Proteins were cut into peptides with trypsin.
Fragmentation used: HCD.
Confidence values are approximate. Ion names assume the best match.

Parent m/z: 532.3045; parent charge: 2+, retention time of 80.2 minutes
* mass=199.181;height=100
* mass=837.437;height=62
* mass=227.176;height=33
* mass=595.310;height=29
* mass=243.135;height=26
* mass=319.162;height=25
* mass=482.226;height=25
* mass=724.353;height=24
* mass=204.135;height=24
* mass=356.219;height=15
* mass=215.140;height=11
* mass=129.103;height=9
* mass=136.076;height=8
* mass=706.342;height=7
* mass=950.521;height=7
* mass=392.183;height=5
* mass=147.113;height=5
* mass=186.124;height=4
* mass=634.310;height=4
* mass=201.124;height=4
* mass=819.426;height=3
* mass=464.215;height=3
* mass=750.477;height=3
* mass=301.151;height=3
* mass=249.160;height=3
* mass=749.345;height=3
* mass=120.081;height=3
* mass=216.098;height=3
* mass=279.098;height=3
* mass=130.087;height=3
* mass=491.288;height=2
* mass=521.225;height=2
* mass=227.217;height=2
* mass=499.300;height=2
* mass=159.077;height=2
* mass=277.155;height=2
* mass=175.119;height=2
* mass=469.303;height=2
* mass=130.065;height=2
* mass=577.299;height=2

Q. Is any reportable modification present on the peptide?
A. Nope.

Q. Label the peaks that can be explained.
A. y1 +K (147.113), y2 +G (204.135), y3 +D (319.162), y4 +Y (482.226), y5 +L (595.310), y6 +E (724.353), y7 +L (837.437), y8 +I (950.521), b2 +LI (227.176), b4 +LE (469.303), y1-H2O (129.103), y1-NH3 (130.087), y2-H2O (186.124), y3-H2O (301.151), y4-H2O (464.215), y5-H2O (577.299), y6-H2O (706.342), y7-H2O (819.426), a2 (199.181), internal LE-CO (215.140), internal LE (243.135), internal LY-CO (249.160), internal LY (277.155), internal YD (279.098), internal ILE (356.219), internal LYD (392.183), internal ELYD (521.225), Imm-Y (136.076)

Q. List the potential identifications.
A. LILELYDGK
Confidence: 99%
Alternatives: none in contention